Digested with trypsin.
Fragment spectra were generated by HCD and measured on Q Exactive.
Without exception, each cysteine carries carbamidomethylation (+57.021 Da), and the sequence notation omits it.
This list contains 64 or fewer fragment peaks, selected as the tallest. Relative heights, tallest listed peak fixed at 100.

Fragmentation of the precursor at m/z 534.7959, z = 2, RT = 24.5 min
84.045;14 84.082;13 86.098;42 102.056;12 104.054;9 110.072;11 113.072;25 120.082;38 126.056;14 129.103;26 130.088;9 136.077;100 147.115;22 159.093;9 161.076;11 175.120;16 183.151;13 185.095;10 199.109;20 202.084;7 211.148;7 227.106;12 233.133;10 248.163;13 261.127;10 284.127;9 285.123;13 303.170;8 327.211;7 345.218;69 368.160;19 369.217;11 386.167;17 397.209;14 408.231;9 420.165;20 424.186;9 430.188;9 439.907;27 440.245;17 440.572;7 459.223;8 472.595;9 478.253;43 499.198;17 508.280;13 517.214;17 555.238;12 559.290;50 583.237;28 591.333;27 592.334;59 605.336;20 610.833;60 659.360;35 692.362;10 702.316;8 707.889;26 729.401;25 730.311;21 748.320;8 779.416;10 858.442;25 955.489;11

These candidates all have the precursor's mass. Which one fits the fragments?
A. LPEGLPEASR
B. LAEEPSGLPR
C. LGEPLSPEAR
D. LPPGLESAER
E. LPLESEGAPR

Which one? A, LPEGLPEASR. Counting the matched b and y ions gives 8 for A, 3 for B, 5 for C, 5 for D and 5 for E.

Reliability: secure
What each peak is:
imm(E-H2O)	84.045
imm(L/I)	86.098
imm(E)	102.056
y(1)	175.120
a(2)	183.151
b(2)	211.148
a(4)	369.217
b(4)	397.209
y(9)²⁺	478.253
y(5)	559.290
y(7)	729.401
y(8)	858.442
y(9)	955.489